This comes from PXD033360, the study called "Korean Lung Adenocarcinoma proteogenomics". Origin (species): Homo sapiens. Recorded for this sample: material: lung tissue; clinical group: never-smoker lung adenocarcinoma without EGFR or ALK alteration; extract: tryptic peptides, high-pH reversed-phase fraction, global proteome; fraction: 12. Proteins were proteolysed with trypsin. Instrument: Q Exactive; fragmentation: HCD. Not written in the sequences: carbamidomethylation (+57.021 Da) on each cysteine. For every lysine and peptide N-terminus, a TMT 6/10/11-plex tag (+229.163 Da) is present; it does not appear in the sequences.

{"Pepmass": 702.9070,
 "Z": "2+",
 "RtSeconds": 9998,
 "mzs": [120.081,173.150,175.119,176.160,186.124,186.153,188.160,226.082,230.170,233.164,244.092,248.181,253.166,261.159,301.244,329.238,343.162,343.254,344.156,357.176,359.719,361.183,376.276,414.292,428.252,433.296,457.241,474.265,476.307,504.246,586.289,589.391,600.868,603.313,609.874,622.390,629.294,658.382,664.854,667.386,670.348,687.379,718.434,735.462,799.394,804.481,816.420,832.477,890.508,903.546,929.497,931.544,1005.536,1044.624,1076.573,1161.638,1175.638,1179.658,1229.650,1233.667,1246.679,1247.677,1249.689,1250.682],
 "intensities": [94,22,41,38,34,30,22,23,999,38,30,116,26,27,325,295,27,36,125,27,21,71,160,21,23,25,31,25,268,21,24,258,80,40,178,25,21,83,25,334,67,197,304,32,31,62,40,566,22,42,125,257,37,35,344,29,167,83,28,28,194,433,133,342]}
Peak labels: 361.18 is y3 +RDA, 474.27 is y4 +I, 687.38 is y6 +NV, 816.42 is y7 +E, 929.50 is y8 +L, 1076.57 is y9 +F, 329.24 is b1 +V, 476.31 is b2 +F, 589.39 is b3 +L, 718.43 is b4 +E, 832.48 is b5 +N, 931.54 is b6 +V, 1044.62 is b7 +I, 600.87 is b8++ +R, 658.38 is b9++ +D, 344.16 is y3-NH3, 457.24 is y4-NH3, 670.35 is y6-NH3, 799.39 is y7-NH3, 301.24 is a1, 804.48 is a5, 903.55 is a6, 226.08 is internal EN-H2O, 233.16 is internal FL-CO, 244.09 is internal EN, 261.16 is internal FL, 343.16 is internal ENV, 357.18 is internal LEN, 504.25 is internal FLEN, 120.08 is F immonium, 230.17 is intact tag
Match: VFLENVIRDA (confidence 99%)
Modified residues: only the fixed ones
Monoisotopic mass: 1403.7976 Da
Precursor mass error: +1.3 ppm
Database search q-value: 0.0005
Source protein: Histone H4 (H4C1, P62805)
Species: Homo sapiens
Observed mass: 1403.799 Da
Cleavage: one end was not made by the enzyme